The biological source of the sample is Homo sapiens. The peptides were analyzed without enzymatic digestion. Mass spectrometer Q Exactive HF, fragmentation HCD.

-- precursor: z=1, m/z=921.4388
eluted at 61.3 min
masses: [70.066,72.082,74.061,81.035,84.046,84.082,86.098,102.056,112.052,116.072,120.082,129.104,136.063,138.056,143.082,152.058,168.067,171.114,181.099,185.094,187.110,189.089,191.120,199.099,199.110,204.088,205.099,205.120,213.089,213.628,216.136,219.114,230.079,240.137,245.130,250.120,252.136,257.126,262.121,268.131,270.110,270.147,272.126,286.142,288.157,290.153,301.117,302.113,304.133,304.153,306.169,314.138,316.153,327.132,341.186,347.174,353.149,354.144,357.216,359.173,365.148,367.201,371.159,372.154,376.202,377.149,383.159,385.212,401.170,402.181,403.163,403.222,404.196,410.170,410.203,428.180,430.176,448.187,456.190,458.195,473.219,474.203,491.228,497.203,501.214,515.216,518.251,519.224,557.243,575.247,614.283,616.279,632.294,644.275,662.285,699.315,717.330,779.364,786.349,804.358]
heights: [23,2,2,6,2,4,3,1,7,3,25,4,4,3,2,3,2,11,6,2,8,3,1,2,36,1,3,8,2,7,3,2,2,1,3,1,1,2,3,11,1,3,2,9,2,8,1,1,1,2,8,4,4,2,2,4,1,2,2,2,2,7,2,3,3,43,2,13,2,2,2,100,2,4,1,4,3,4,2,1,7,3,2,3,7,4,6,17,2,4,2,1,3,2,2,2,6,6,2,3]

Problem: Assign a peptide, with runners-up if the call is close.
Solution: AAFGGDPTSV
Certainty: near certain

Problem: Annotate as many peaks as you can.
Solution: immonium P (70.066); immonium V (72.082); immonium T (74.061); immonium F (120.082); b2 (143.082); int(PT-CO) (171.114); int(PT-H2O) (181.099); int(DP-CO) (185.094); y2-H2O (187.110); int(TS) (189.089); int(AF-CO) (191.120); int(PT) (199.110); int(FG) (205.099); y2 (205.120); int(DP) (213.089); int(AF) (219.114); int(GGD) (230.079); int(FGG) (262.121); int(PTS-H2O) (268.131); int(GDP) (270.110); int(PTS) (286.142); y3-H2O (288.157); b3 (290.153); y3 (306.169); int(DPT) (314.138); int(GGDP) (327.132); b4 (347.174); int(GDPT) (371.159); a5 (376.202); int(FGGD) (377.149); y4-H2O (385.212); int(DPTS) (401.170); y4 (403.222); b5 (404.196); a6 (491.228); b6-H2O (501.214); y5 (518.251); b6 (519.224); y7-H2O (614.283); b7 (616.279); y7 (632.294); b8-H2O (699.315); b8 (717.330); y8 (779.364); b9-H2O (786.349); b9 (804.358)

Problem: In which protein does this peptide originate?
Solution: Acetylcholinesterase (ACHE, P22303), residues 219 to 228.

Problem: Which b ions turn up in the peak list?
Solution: b2, b3, b4, b5, b6, b7, b8 and b9.

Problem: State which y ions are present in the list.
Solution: y2, y3, y4, y5, y7 and y8.